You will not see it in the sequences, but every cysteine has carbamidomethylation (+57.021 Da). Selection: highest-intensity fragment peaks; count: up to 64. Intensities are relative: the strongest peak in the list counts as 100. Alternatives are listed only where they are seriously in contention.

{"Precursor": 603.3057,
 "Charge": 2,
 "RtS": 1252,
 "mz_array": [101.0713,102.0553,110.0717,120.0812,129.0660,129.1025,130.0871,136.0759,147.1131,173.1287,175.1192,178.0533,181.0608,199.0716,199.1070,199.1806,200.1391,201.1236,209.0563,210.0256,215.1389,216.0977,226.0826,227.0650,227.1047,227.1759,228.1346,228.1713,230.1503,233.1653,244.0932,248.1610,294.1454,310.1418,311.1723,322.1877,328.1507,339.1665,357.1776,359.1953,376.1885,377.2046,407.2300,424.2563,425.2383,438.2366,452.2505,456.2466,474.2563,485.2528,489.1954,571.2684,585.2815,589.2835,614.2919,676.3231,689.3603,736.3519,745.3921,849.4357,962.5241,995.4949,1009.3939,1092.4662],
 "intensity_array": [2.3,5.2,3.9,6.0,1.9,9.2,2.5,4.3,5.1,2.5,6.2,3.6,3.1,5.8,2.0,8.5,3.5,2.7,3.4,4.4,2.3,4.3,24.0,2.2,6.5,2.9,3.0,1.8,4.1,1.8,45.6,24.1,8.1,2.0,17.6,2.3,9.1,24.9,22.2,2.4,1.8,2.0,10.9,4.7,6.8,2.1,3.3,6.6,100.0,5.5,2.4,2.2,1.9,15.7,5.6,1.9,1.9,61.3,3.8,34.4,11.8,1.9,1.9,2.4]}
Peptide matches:
1. ENLIFDPETK (confidence 0.99)
Elemental formula: C54H84N12O19
Explained intensity: 78%
Cleavages seen: 8 of 9
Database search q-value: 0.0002
Protein: Ubiquinol--cytochrome c reductase, cytochrome c1 (VC_0575, Q9KUE6)
Residues: 76-85
Precursor neutral mass: 1204.597 Da
Annotated peaks: 147.11 y1+, 248.16 y2+, 377.20 y3+, 474.26 y4+, 589.28 y5+, 736.35 y6+, 849.44 y7+, 962.52 y8+, 244.09 b2+, 357.18 b3+, 129.10 y1-H2O+, 130.09 y1-NH3+, 230.15 y2-H2O+, 359.20 y3-H2O+, 456.25 y4-H2O+, 571.27 y5-H2O+, 226.08 b2-H2O+, 227.07 b2-NH3+, 339.17 b3-H2O+, 452.25 b4-H2O+, 102.06 a1+, 216.10 a2+, 199.11 internal PE-CO, 199.18 internal LI-CO, 200.14 internal NL-CO, 227.10 internal PE, 227.18 internal LI, 228.13 internal NL, 310.14 internal PET-H2O, 328.15 internal PET, 376.19 internal IFD, 489.20 internal FDPE, 120.08 imm F

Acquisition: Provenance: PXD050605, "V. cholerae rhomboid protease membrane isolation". The sample derives from Vibrio cholerae O1 biovar El Tor str. N16961. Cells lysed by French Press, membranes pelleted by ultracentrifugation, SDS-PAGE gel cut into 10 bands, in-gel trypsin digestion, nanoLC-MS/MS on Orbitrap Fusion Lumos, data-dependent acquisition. Protease: trypsin. Measured on Orbitrap Fusion Lumos.